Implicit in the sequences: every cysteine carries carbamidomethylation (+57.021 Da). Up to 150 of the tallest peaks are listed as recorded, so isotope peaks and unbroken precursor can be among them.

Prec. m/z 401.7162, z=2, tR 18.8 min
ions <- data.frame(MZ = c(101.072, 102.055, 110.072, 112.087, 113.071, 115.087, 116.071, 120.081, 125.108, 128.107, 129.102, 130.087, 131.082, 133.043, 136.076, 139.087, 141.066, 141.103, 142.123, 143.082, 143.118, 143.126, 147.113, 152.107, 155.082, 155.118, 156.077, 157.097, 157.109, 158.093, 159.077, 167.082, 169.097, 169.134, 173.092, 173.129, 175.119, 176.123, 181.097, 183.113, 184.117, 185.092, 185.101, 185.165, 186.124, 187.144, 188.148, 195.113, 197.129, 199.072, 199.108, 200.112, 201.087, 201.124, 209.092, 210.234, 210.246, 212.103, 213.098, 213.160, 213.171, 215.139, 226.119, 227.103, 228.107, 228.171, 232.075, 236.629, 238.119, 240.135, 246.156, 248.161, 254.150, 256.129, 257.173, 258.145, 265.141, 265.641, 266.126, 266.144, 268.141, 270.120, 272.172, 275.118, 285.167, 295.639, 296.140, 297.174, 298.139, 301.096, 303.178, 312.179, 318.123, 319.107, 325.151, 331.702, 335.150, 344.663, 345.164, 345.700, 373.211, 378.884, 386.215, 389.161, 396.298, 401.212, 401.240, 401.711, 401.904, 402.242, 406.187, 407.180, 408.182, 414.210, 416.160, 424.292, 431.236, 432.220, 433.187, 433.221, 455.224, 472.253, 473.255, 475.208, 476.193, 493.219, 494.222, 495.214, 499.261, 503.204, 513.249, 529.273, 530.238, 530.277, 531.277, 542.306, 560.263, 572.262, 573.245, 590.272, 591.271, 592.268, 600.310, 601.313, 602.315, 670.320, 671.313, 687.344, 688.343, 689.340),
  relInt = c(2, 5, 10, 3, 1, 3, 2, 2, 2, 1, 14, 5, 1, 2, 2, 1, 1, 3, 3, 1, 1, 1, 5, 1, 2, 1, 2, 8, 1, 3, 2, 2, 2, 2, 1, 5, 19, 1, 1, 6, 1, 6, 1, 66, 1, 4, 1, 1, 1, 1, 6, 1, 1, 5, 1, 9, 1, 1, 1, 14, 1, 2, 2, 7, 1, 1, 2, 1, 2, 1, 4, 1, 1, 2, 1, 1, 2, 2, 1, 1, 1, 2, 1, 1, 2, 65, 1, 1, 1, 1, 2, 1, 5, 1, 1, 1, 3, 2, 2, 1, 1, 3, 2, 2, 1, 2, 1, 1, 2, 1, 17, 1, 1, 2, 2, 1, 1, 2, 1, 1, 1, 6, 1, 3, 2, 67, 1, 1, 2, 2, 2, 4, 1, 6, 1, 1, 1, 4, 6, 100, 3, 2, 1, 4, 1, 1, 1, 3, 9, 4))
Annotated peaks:
imm R-NH3 112.087
internal SA-CO 131.082
imm C(cam) 133.043
internal SA-H2O 141.066
internal PS-CO 157.097
y1-H2O 157.109
y1-NH3 158.093
internal SA 159.077
internal PS-H2O 167.082
internal VP-CO 169.134
y1 175.119
y1+i 176.123
internal PS 185.092
a2 185.165
internal VP 197.129
b2 213.160
internal AC 232.075
internal PSA-H2O 238.119
internal PSA 256.129
y5^2 295.639
y5^2+i 296.140
internal SAC-H2O 301.096
y2-NH3 318.123
internal SAC 319.107
y2 335.150
y3-NH3 389.161
y3 406.187
internal PSAC 416.160
y4-H2O 475.208
y4-NH3 476.193
y4 493.219
y4+i 494.222
y5-H2O 572.262
y5-NH3 573.245
y5 590.272
y5+i 591.271
Sequences that fit:
1. IVPSACR - 98%
Modified residues: only the fixed ones
Calculated mass: 801.4167 Da

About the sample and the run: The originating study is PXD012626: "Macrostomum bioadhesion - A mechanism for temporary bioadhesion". Material from Macrostomum lignano was analysed. Protease: trypsin. How were the spectra acquired? On Q Exactive, using HCD.